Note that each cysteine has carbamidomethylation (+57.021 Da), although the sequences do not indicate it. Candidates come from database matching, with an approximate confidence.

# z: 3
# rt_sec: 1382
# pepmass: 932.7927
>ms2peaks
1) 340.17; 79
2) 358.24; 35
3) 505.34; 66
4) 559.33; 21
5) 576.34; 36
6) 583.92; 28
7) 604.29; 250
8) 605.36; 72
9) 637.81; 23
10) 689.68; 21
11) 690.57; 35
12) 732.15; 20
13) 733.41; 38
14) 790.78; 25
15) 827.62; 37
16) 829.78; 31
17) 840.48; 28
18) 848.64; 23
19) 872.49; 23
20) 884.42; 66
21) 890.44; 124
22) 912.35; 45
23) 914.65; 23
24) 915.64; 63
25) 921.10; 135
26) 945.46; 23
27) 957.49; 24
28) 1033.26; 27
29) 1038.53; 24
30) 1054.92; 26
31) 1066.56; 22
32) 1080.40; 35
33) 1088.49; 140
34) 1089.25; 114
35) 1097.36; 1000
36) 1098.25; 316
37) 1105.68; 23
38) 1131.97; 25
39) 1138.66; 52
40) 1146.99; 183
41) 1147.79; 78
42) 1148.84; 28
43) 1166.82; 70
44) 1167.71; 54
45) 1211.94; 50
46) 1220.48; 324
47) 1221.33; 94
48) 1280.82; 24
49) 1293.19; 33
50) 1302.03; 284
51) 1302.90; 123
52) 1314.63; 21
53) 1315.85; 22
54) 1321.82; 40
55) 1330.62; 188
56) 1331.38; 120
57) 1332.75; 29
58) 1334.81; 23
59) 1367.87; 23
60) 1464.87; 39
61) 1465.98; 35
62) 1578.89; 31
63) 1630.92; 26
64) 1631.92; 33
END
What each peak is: 1097.36 [y_19^2+]; 1220.48 [y_21^2+]; 1302.03 [y_22^2+]; 604.29 [b_5]; 1330.62 [y_23^2+]; 1146.99 [y_20^2+]; 1088.49 [y_19-H2O^2+ or y_19-NH3^2+]; 340.17 [b_3-H2O]; 605.36 [b_5 iso1]; 1166.82 [y_10]; 505.34 [b_4]; 1167.71 [y_10 iso1]; 1464.87 [y_13]; 827.62 [y_7]; 358.24 [b_3]; 1465.98 [y_13 iso1]; 690.57 [y_6]; 1631.92 [b_14 iso1]; 1578.89 [y_14]; 1332.75 [b_11]; 583.92 [y_10^2+]; 1630.92 [b_14]; 957.49 [b_8]; 1280.82 [y_11]; 1367.87 [y_12]; 1314.63 [b_11-H2O]
Sequence: HGYFVPQQFNNPSNPEIHRQTTGK [0.99]
Molecular formula: C124H182N38O37; Calculated monoisotopic mass: 2795.3528 Da; Cleavages seen: 13 of 23; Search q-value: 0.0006; Order not fixed by the main ion series: P6-Q8, F9-N10, P15-I17, R19-K24

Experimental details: Species sampled: Bacillus subtilis subsp. subtilis str. 168. The sample: strain: 168 trp+; material: cells (intracellular proteins); extract: Lys-C digest; method: LTQ Orbitrap Elite, CID. The technique used to fragment the peptides was CID. Fragment m/z values are accurate only to about 0.5.